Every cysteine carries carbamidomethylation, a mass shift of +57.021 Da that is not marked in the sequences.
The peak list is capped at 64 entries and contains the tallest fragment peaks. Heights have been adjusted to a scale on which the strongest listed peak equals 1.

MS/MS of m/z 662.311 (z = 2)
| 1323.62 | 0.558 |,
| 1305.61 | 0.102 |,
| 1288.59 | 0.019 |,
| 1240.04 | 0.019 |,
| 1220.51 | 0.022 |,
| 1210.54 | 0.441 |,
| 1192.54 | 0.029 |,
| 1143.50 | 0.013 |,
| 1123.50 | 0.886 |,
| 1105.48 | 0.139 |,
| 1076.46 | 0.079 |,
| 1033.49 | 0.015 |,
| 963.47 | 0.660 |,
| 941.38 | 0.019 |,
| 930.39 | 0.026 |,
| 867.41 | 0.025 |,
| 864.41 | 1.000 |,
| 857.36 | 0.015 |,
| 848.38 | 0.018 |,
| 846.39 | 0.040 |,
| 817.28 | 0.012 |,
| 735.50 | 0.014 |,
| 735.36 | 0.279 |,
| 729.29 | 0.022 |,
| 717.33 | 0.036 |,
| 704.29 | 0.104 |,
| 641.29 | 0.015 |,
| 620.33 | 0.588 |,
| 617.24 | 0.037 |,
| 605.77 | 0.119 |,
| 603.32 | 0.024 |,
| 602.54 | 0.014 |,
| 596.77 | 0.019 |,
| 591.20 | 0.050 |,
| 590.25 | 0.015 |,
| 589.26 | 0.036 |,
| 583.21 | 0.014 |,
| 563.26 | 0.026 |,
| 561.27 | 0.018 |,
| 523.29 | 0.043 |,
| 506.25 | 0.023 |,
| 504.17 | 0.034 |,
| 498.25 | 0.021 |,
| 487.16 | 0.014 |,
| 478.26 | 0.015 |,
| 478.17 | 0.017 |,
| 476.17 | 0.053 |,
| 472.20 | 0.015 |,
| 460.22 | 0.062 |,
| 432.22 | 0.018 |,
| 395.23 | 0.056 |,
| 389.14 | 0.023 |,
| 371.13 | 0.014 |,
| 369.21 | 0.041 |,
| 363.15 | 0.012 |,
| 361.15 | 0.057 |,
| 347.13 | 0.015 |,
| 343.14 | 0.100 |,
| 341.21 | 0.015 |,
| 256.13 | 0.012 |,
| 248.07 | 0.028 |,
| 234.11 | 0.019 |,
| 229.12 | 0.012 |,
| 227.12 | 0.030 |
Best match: ISCVEDPQFTK, probability 0.99
Modifications: only the fixed ones
Monoisotopic mass: 1322.6177 Da
Intensity explained: 86%
Protein match: 2-methylcitrate dehydratase (PDIGIT_LOCUS12293, A0A9W4UQH8)
Protein positions: 449-459
Measured neutral mass: 1322.607 Da
Order not fixed by the main ion series: T10-K11
Fragment matches: y7 = 864.41 | y9 = 1123.50 | y8 = 963.47 | y5 = 620.33 | precursor = 1323.62 | y10 = 1210.54 | y6 = 735.36 | y9-H2O = 1105.48 | y10^2 = 605.77 | b6 = 704.29 | b3-H2O = 343.14 | b9 = 1076.46 | b4 = 460.22 | b3 = 361.15 | y3 = 395.23 | y4 = 523.29 | y7-H2O = 846.39 | b5 = 589.26 | internal CVED = 504.17 | y10-H2O = 1192.54 | y5-NH3 = 603.32 | y4-NH3 = 506.25 | y10-H2O^2 = 596.77 | a5 = 561.27 | internal SCV = 347.13

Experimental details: Sample origin: Periconia digitata. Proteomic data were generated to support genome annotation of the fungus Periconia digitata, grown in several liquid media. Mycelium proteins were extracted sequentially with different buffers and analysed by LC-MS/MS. Cleavage enzyme: trypsin. Instrument | timsTOF Pro.